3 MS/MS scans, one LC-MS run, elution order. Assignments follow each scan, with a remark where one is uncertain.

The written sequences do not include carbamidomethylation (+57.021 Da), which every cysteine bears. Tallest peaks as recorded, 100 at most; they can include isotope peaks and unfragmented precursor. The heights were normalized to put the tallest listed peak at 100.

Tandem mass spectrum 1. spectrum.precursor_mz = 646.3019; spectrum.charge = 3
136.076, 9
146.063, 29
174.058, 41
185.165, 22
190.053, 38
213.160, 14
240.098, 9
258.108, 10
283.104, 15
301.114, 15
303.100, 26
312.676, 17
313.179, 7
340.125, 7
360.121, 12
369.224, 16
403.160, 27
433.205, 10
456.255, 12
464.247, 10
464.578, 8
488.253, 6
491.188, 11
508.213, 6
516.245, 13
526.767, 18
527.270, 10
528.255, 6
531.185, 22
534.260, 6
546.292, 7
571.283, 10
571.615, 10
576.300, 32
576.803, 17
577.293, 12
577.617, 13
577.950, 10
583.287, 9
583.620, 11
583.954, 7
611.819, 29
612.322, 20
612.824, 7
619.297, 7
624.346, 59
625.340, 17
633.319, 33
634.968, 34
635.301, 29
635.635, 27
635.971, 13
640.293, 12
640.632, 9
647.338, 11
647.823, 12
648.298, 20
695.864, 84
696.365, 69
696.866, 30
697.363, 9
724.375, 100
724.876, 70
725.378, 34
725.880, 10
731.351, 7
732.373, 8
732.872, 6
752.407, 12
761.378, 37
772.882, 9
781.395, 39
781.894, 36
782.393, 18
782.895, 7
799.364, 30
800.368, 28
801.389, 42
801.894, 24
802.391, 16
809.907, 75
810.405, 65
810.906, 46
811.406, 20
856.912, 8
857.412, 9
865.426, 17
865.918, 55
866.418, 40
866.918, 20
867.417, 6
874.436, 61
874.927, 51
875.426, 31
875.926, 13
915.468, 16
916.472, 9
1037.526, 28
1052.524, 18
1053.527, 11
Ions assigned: 369.224 (y3); 456.255 (y4); 624.346 (y6); 312.676 (y6(2+)); 752.407 (y7); 915.468 (y8); 1052.524 (y9); 526.767 (y9(2+)); 576.300 (y10(2+)); 611.819 (y11(2+)); 695.864 (y13(2+)); 724.375 (y14(2+)); 781.395 (y15(2+)); 809.907 (y16(2+)); 874.436 (y17(2+)); 583.287 (y17(3+)); 190.053 (b1); 772.882 (y15-NH3(2+)); 801.389 (y16-NH3(2+)); 865.426 (y17-H2O(2+)); 865.918 (y17-NH3(2+)); 640.293 (precursor-H2O(3+)); 283.104 (internal-EGN-H2O); 301.114 (internal-EGN); 528.255 (internal-VHYQ); 136.076 (Imm-Y); 313.179 (y6(2+)+i); 527.270 (y9(2+)+i); 576.803 (y10(2+)+i); 583.620 (y17(3+)+i); 583.954 (y17(3+)+2i); 612.322 (y11(2+)+i); 612.824 (y11(2+)+2i); 640.632 (precursor-H2O(3+)+i); 696.365 (y13(2+)+i); 696.866 (y13(2+)+2i); 697.363 (y13(2+)+3i); 724.876 (y14(2+)+i); 725.378 (y14(2+)+2i); 725.880 (y14(2+)+3i); 781.894 (y15(2+)+i); 782.393 (y15(2+)+2i); 782.895 (y15(2+)+3i); 801.894 (y16-NH3(2+)+i); 802.391 (y16-NH3(2+)+2i); 810.405 (y16(2+)+i); 810.906 (y16(2+)+2i); 811.406 (y16(2+)+3i); 866.418 (y17-NH3(2+)+i); 866.918 (y17-NH3(2+)+2i); 867.417 (y17-NH3(2+)+3i); 916.472 (y8+i); 1053.527 (y9+i)
Candidates, best first: {"[Acetyl]-M[Oxidation]EGNGPAAVHYQPASPPR": 0.99}
Modified residues: acetylation on the N-terminus and oxidation on M1 | Theoretical neutral mass: 1935.8897 Da | Order taken from the database: P6-A7, P13-A14, P16-R18

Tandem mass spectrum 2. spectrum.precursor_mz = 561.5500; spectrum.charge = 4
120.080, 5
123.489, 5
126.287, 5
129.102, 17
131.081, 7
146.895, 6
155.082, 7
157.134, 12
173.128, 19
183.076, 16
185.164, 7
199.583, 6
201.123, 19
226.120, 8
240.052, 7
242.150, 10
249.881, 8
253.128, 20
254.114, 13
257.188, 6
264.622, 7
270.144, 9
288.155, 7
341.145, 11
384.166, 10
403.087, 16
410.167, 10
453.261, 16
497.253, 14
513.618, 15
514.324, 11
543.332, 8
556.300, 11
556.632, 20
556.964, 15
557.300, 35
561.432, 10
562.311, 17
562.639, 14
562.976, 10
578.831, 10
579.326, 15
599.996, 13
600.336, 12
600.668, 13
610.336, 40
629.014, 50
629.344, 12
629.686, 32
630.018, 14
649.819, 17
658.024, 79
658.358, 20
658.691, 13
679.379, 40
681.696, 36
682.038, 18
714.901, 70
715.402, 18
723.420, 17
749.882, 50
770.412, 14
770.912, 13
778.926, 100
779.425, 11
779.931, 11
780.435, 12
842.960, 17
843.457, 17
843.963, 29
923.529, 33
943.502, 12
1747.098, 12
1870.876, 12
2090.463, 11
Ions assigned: 579.326 (y9(2+)); 679.379 (y11(2+)); 453.261 (y11(3+)); 714.901 (y12(2+)); 778.926 (y13(2+)); 842.960 (y14(2+)); 599.996 (y15(3+)); 629.014 (y16(3+)); 658.024 (y17(3+)); 681.696 (y18(3+)); 129.102 (y1-H2O); 770.412 (y13-NH3(2+)); 183.076 (b2-NH3); 253.128 (b3-H2O); 254.114 (b3-NH3); 341.145 (b4-NH3); 173.128 (internal-SL-CO); 201.123 (internal-SL); 242.150 (internal-LQ); 270.144 (internal-SSL-H2O); 288.155 (internal-SSL); 120.080 (Imm-F); 629.344 (y16(3+)+i); 658.358 (y17(3+)+i); 658.691 (y17(3+)+2i); 715.402 (y12(2+)+i); 770.912 (y13-NH3(2+)+i); 779.425 (y13(2+)+i); 779.931 (y13(2+)+2i); 780.435 (y13(2+)+3i); 843.457 (y14(2+)+i); 843.963 (y14(2+)+2i)
Candidates, best first: {"QAASSLQQASLKLFEMAYKK selected as M+1": 0.80, "Q[Deamidated]AASSLQQASLKLFEMAYKK": 0.05}
The extra dalton could be deamidation or an isotope peak.

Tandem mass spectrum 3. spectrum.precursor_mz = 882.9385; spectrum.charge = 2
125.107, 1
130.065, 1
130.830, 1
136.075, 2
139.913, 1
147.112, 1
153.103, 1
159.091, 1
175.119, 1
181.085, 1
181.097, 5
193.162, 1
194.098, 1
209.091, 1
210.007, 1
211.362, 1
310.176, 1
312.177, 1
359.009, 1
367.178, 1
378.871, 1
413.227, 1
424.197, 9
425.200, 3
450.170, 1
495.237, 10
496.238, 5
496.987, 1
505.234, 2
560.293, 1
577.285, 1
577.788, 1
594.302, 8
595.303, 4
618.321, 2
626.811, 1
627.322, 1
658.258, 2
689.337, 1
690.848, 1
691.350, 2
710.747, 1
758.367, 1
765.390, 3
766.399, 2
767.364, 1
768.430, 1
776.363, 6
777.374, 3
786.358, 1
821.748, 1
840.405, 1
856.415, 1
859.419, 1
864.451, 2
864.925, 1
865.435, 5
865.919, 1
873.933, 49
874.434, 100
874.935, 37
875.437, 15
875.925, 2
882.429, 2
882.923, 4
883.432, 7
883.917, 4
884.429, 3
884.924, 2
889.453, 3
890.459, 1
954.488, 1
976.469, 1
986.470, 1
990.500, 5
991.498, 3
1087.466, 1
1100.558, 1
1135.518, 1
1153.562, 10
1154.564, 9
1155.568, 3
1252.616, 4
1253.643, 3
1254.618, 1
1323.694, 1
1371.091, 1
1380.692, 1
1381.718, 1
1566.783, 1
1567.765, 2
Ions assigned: 175.119 (y1); 312.177 (y2); 413.227 (y3); 560.293 (y4); 689.337 (y5); 776.363 (y6); 889.453 (y7); 990.500 (y8); 1153.562 (y9); 577.285 (y9(2+)); 1380.692 (y12); 690.848 (y12(2+)); 181.097 (b2-H2O); 367.178 (b3-H2O); 424.197 (b4-H2O); 495.237 (b5-H2O); 594.302 (b6-H2O); 873.933 (precursor-H2O(2+)); 136.075 (Imm-Y); 159.091 (Imm-W); 425.200 (b4-H2O+i); 496.238 (b5-H2O+i); 577.788 (y9(2+)+i); 595.303 (b6-H2O+i); 874.434 (precursor-H2O(2+)+i); 874.935 (precursor-H2O(2+)+2i); 875.437 (precursor-H2O(2+)+3i); 890.459 (y7+i); 991.498 (y8+i); 1154.564 (y9+i); 1155.568 (y9+2i)
Candidates, best first: {"[Acetyl]-VGWGAVYTLSEFTHR": 0.99}
Modified residues: acetylation on the N-terminus | Theoretical neutral mass: 1763.8631 Da | Order taken from the database: V1-W3, G4-V6

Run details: The analysed material came from Homo sapiens. The sample was digested using trypsin. Note that fragmentation was by HCD.